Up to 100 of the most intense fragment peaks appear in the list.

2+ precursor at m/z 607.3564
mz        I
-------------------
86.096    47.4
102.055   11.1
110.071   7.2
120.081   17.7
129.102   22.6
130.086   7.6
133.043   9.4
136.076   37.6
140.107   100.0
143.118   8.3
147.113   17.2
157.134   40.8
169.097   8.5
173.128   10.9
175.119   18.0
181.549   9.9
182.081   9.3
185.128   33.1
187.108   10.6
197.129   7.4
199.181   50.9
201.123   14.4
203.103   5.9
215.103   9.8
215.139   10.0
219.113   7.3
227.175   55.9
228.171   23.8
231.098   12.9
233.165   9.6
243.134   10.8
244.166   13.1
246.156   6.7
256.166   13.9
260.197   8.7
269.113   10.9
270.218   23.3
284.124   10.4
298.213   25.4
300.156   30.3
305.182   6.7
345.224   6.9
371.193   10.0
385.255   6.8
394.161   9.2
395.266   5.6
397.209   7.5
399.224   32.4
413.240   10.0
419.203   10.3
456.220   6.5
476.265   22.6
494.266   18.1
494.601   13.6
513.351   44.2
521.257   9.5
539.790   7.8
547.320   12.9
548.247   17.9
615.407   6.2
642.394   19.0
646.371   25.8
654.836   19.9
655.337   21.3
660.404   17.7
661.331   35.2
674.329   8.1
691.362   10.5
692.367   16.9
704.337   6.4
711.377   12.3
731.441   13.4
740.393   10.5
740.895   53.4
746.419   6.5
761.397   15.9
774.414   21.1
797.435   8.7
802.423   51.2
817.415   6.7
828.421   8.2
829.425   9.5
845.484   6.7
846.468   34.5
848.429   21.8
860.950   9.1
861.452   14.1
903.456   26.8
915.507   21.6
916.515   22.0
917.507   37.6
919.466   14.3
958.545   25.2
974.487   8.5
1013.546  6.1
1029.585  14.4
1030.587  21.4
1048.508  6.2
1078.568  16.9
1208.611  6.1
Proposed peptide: K(prop)ADEVLEILK, 40%
Observed mass: 1212.698 Da
Fragment assignments: [(147.113, "y1"), (260.197, "y2"), (615.407, "y5"), (958.545, "y8"), (1029.585, "y9"), (256.166, "b2"), (371.193, "b3"), (300.156, "b5^2"), (129.102, "y1-18"), (130.086, "y1-17"), (157.134, "a1"), (228.171, "a2"), (86.096, "imm L/I"), (102.055, "imm E")]

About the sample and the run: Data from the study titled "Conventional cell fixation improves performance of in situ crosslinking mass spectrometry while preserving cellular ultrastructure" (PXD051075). Organisms in this study: Escherichia coli and Homo sapiens. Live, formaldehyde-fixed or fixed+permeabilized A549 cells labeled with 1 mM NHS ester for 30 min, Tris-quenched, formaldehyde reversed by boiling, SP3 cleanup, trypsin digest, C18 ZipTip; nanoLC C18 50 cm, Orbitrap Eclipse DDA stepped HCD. Sample conditions: strain: A549; material: cells; treatment: 4% formaldehyde fixation; dose: 1 mM labeling reagent; time: 30 min labeling; medium: Ham's F-12K with 10% FBS. Peptides were produced with trypsin as the protease. The instrument was Orbitrap Eclipse, and the fragmentation method was HCD.